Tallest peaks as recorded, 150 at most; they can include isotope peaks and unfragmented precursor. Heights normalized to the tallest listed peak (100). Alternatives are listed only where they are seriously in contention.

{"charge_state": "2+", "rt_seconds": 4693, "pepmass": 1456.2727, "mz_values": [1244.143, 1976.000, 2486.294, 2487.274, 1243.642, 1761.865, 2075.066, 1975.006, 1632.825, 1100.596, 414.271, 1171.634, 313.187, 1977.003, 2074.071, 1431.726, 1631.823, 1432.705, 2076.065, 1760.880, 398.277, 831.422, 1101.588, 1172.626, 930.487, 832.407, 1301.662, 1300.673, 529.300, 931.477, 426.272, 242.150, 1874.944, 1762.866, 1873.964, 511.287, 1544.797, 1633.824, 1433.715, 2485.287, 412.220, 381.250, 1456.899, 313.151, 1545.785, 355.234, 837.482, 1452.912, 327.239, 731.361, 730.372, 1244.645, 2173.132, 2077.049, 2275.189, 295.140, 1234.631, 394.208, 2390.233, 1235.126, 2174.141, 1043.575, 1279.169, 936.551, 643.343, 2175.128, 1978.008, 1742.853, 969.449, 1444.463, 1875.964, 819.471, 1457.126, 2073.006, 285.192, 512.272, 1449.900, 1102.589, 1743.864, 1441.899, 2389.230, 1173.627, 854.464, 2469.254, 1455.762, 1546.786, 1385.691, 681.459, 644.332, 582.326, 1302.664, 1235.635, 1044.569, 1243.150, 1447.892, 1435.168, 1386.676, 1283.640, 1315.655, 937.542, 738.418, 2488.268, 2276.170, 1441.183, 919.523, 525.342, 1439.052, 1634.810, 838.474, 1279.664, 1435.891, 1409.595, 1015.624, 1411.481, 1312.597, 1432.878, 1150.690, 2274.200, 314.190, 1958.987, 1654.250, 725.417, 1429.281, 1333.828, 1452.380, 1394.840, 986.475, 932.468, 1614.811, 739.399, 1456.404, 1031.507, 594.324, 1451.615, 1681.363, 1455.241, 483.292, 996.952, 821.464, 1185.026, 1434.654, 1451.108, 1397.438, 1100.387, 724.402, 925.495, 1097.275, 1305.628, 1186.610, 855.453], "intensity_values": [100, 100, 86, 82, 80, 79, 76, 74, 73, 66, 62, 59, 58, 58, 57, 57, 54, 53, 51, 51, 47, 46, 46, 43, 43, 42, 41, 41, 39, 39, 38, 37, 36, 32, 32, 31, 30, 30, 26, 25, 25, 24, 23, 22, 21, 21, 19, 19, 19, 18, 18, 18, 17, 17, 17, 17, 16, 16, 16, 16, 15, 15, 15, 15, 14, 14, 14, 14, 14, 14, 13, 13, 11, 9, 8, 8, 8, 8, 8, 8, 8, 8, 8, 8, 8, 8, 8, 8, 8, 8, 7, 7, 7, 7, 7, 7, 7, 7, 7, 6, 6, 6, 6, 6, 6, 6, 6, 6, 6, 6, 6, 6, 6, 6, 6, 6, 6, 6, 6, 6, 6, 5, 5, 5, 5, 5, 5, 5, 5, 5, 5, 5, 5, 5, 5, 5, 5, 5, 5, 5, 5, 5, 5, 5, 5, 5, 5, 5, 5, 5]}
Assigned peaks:
m/z 414.271: y4+
m/z 529.300: y5+
m/z 643.343: y6+
m/z 730.372: y7+
m/z 831.422: y8+
m/z 930.487: y9+
m/z 1043.575: y10+
m/z 1100.596: y11+
m/z 1171.634: y12+
m/z 1300.673: y13+
m/z 1431.726: y14+
m/z 1544.797: y15+
m/z 1631.823: y16+
m/z 1760.880: y17+
m/z 1873.964: y18+
m/z 1975.006: y19+
m/z 2074.071: y20+
m/z 2173.132: y21+
m/z 2274.200: y22+
m/z 2485.287: y24+
m/z 1243.150: y24++
m/z 242.150: b3+
m/z 355.234: b4+
m/z 426.272: b5+
m/z 738.418: b8+
m/z 837.482: b9+
m/z 936.551: b10+
m/z 1150.690: b12+
m/z 511.287: y5-H2O+
m/z 512.272: y5-NH3+
m/z 1283.640: y13-NH3+
m/z 1614.811: y16-NH3+
m/z 1742.853: y17-H2O+
m/z 1234.631: y24-NH3++
m/z 819.471: b9-H2O+
m/z 919.523: b10-NH3+
m/z 327.239: a4+
m/z 398.277: a5+
m/z 295.140: int PNT-H2O
m/z 313.151: int PNT
m/z 313.187: int AGLA
m/z 412.220: int PNTV
m/z 314.190: int AGLA 13C
m/z 1235.126: y24-NH3++ 13C
m/z 1235.635: y24-NH3++ 13C2
m/z 1243.642: y24++ 13C
m/z 1244.143: y24++ 13C2
m/z 1244.645: y24++ 13C3
m/z 1632.825: y16+ 13C
m/z 1633.824: y16+ 13C2
m/z 1743.864: y17-H2O+ 13C
m/z 1976.000: y19+ 13C
m/z 1977.003: y19+ 13C2
m/z 1978.008: y19+ 13C3
m/z 2075.066: y20+ 13C
m/z 2076.065: y20+ 13C2
m/z 2174.141: y21+ 13C
m/z 2175.128: y21+ 13C2
m/z 2275.189: y22+ 13C
m/z 2486.294: y24+ 13C
Sequences that fit: {"LAGLAPNTVVTLESLMEAGIVTSNDGPLK picked at isotope +1": "weak", "LAGLAPN[+0.9840]TVVTLESLMEAGIVTSNDGPLK": "very weak"}

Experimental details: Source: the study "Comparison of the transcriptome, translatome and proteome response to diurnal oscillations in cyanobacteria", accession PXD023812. Origin (species): Synechocystis sp. PCC 6803 substr. GT-I. Recorded for this sample: strain: PCC 6803 substrain GT-I; material: cells; medium: BG-11; setting: turbidostat photobioreactor, artificial day-night light regime, 7% CO2. Digested with trypsin. For these measurements the instrument was Q Exactive HF and fragmentation was done by HCD.